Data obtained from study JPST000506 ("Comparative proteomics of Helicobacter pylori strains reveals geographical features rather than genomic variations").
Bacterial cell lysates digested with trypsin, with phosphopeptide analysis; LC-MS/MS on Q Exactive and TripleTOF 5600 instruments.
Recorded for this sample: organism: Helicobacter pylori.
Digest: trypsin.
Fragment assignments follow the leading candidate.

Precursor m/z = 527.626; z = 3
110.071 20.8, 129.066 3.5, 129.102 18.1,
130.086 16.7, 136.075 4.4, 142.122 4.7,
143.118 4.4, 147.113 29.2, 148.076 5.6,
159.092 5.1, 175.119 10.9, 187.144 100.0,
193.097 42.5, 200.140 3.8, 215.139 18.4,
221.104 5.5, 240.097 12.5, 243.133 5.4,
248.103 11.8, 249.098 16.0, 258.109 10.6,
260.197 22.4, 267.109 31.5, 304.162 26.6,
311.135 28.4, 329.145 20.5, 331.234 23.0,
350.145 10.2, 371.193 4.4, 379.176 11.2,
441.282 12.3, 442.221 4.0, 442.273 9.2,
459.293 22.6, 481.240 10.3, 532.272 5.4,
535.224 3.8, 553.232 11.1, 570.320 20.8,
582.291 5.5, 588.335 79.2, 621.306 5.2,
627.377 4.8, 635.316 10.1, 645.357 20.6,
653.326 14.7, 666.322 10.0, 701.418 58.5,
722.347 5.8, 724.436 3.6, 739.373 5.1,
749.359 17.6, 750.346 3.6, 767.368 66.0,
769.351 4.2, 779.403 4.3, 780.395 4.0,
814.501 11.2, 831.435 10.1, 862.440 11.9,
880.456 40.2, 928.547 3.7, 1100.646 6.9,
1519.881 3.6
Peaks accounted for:
| m/z | ion |
|---|---|
| 147.113 | y1 |
| 260.197 | y2 |
| 331.234 | y3 |
| 459.293 | y4 |
| 588.335 | y5 |
| 701.418 | y6 |
| 814.501 | y7 |
| 928.547 | y8 |
| 215.139 | b2 |
| 481.240 | b4 |
| 582.291 | b5 |
| 653.326 | b6 |
| 767.368 | b7 |
| 880.456 | b8 |
| 129.102 | y1-H2O |
| 130.086 | y1-NH3 |
| 441.282 | y4-H2O |
| 570.320 | y5-H2O |
| 635.316 | b6-H2O |
| 749.359 | b7-H2O |
| 750.346 | b7-NH3 |
| 862.440 | b8-H2O |
| 187.144 | a2 |
| 739.373 | a7 |
| 240.097 | int. EQ-H2O |
| 243.133 | int. IE |
| 249.098 | int. EH-H2O |
| 258.109 | int. EQ |
| 267.109 | int. EH |
| 311.135 | int. EQA-H2O |
| 329.145 | int. EQA |
| 371.193 | int. LEQ |
| 110.071 | Imm-H |
Ranking:
- TIEHTANLLEQALK [very high, 99%]
Modified residues: none; Formula: C69H117N19O23; Monoisotopic mass: 1579.8570 Da; Matched intensity: 74%; Bond coverage: 11 of 13; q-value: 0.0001; Observed mass: 1579.856 Da